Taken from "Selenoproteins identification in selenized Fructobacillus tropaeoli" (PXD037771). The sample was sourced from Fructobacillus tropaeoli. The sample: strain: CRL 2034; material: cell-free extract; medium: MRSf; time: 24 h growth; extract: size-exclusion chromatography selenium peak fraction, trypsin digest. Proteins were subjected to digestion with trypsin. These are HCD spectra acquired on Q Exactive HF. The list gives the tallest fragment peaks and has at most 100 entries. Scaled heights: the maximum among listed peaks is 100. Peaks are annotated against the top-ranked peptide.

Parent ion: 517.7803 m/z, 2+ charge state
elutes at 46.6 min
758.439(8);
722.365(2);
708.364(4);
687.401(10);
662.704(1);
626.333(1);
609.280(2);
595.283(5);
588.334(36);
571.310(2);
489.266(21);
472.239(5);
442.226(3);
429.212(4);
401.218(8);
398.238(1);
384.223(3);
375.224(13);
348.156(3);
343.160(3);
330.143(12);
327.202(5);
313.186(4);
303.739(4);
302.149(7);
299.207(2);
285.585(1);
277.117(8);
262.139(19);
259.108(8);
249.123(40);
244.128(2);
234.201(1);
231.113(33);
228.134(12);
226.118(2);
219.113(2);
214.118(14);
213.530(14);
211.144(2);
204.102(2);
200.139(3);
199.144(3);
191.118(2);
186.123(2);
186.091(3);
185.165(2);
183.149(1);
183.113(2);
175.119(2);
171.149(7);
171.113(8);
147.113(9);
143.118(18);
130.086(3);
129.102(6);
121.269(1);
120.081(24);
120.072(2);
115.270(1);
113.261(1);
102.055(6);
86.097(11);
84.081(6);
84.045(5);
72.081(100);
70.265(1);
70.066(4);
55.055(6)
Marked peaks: 72.081 imm. V, 249.123 a2, 588.334 y5, 120.081 imm. F, 489.266 y4, 262.139 y2, 143.118 int AV-CO, 214.118 int VN, 375.224 y3, 228.134 int NL, 330.143 b3-H2O, 86.097 imm. L/I, 687.401 y6, 147.113 y1, 171.113 int AV, 259.108 b2-H2O, 758.439 y7, 277.117 b2, 171.149 int VV-CO, 102.055 a1, 129.102 y1-H2O, 84.081 imm. K-NH3, 327.202 int VNL, 472.239 y4-NH3, 84.045 imm. E-H2O, 313.186 int VVN, 429.212 b4-H2O, 442.226 int VNLD, 200.139 int NL-CO, 343.160 int NLD, 199.144 int VV, 348.156 b3, 130.086 y1-NH3, 384.223 int AVVN, 219.113 int FA, 191.118 int FA-CO, 571.310 y5-NH3, 186.123 int VN-CO, 244.128 y2-H2O
Sequences that fit:
- EFAVVNLDK - high, 99%
Intensity explained: 79% | Species: Fructobacillus tropaeoli | Order not fixed by the main ion series: E1-F2